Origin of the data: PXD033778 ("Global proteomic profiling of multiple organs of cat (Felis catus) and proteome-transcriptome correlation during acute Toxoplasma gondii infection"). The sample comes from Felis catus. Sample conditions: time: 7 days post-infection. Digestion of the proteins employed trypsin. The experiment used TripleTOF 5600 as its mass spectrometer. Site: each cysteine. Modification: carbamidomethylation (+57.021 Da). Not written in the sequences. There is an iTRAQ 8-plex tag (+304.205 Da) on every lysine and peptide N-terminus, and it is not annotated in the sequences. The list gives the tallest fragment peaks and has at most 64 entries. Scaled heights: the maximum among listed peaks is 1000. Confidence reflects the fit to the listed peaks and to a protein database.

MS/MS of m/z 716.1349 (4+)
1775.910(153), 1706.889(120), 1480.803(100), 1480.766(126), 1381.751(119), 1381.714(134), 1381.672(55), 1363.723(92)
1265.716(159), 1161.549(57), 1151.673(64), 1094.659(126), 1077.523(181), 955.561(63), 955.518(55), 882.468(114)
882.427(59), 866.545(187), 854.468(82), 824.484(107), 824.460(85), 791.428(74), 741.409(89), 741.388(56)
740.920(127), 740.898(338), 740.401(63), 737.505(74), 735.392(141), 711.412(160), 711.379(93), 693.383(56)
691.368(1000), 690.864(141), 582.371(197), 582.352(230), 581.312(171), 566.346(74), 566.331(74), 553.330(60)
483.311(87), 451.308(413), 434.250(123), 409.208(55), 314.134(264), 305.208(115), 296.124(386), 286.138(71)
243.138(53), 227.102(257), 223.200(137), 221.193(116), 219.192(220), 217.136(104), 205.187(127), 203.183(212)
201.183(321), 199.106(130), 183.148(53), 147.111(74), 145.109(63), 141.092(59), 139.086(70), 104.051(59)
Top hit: KEVEGDDVPESIMLEMK - 0.99
Elemental formula: C103[13C]21H209N28[15N]3O40S2 | Precursor mass error: -7.9 ppm | Matched intensity: 43% | Bonds covered: 12 of 16 | Source protein: Uncharacterized protein (HNRNPUL2, A0ABI7YLJ9) | Position in protein: 578-594 | Protein's organism: Felis catus | Measured neutral mass: 2860.510 Da | Stretches of unproven order: P9-E10, S11-I12, L14-E15
Explained peaks:
y1: 451.308
y2: 582.352
y4: 824.484
y5: 955.518
b1: 737.505
b2: 866.545
b3^2+: 483.311
b4: 1094.659
b5: 1151.673
b7: 1381.714
b7^2+: 691.368
b8: 1480.803
b8^2+: 740.898
b10: 1706.889
y3-18: 693.383
b7-18: 1363.723
b11-18: 1775.910
int. VEG: 286.138
int. PES: 314.134
immonium M: 104.051
cleaved tag: 305.208